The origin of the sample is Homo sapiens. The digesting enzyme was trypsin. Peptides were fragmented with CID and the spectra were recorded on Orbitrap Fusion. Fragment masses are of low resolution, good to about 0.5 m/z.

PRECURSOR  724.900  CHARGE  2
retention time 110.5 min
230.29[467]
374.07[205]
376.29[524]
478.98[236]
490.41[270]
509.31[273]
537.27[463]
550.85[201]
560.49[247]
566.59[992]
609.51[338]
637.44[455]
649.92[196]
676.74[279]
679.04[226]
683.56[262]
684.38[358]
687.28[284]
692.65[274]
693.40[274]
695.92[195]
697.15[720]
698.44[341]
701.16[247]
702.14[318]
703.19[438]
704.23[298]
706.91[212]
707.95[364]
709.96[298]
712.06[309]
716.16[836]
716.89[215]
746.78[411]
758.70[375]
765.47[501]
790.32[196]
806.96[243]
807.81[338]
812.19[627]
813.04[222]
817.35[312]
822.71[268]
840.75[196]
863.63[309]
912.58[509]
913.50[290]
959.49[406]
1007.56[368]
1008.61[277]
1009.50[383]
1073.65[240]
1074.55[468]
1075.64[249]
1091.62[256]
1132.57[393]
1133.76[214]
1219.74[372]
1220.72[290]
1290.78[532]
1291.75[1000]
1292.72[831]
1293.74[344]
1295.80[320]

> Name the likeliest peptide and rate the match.
1) (tmt)-SGYFQFNK(tmt)	very high

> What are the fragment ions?
716.16: precursor-H2O++ | 376.29: y1 | 912.58: y5 | 765.47: y4 | 537.27: b3 | 637.44: y3 | 959.49: b6 | 1132.57: y7 | 684.38: b4 | 913.50: y5 isotope | 509.31: a3 | 490.41: y2 | 1075.64: y6 | 1073.65: b7 | 1133.76: y7 isotope

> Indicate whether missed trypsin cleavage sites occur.
Zero.

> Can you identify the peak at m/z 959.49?
That peak, m/z 959.49, is b6: the first 6 residues (SGYFQF), charge 1+.

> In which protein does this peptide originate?
Protein HEG homolog 1 (HEG1, Q9ULI3), residues 1204 to 1211.